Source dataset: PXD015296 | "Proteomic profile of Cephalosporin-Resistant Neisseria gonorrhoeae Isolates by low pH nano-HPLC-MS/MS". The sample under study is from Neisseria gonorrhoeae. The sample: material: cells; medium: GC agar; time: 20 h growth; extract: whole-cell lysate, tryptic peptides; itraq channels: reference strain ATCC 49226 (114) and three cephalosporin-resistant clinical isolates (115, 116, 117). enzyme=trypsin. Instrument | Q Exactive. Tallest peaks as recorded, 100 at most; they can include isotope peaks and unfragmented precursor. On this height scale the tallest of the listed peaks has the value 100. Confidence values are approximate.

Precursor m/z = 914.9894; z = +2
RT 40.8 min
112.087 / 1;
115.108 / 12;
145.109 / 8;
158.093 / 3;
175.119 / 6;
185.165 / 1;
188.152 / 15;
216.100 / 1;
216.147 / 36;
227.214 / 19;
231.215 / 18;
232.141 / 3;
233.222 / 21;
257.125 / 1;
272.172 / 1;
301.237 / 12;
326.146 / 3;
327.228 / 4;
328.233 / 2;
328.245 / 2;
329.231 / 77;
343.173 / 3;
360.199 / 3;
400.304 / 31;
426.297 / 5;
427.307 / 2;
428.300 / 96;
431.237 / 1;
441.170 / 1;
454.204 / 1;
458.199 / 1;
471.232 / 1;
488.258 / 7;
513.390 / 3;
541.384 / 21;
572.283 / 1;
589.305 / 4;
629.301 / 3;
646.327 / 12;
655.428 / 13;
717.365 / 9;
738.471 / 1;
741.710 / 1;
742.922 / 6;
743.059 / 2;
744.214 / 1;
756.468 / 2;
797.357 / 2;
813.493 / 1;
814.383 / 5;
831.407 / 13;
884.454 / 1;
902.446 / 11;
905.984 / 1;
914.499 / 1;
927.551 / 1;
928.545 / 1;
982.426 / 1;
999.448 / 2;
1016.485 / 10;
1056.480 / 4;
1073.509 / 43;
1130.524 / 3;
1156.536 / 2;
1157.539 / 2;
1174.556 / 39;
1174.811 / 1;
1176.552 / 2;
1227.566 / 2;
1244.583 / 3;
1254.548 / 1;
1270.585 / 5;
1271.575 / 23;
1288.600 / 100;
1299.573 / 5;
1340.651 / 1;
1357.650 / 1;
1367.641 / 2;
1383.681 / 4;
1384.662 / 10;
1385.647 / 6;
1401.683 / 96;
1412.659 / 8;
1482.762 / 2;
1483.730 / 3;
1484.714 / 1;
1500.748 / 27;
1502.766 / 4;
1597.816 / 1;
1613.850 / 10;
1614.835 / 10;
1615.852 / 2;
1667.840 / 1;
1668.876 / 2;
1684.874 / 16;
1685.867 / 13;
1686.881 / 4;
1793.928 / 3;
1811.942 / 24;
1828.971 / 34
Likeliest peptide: (+144.10)-ALVINTGNANAGTGAQGR [0.99]
PTMs: an iTRAQ 4-plex tag on the N-terminus
Elemental formula: C72[13C]3H129N26[15N]O26
Monoisotopic mass: 1827.9673 Da
Precursor error: -1.7 ppm
Matched intensity: 79%
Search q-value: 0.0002
Interpreted peaks:
1288.600: y14
1401.683: y15
428.300: b3
329.231: b2
1073.509: y12
1174.556: y13
216.147: b1
1828.971: parent
400.304: a3
1500.748: y16
1271.575: y14-NH3
541.384: b4
188.152: a1
655.428: b5
831.407: y9
115.108: reporter
646.327: y7
301.237: a2
902.446: y10
1613.850: y17
1016.485: y11
1384.662: y15-NH3
717.365: y8
145.109: whole tag
488.258: y5
175.119: y1
1270.585: y14-H2O
814.383: y9-NH3
589.305: y6
1056.480: y12-NH3
1383.681: y15-H2O
232.141: y2
513.390: a4
1483.730: y16-NH3
360.199: y3
343.173: y3-NH3
158.093: y1-NH3
629.301: y7-NH3
1157.539: y13-NH3
1156.536: y13-H2O
756.468: b6
905.984: parent-H2O++
431.237: y4
813.493: b7
257.125: int(ANA)
216.100: int(NT)
572.283: y6-NH3
471.232: y5-NH3
112.087: immonium R-NH3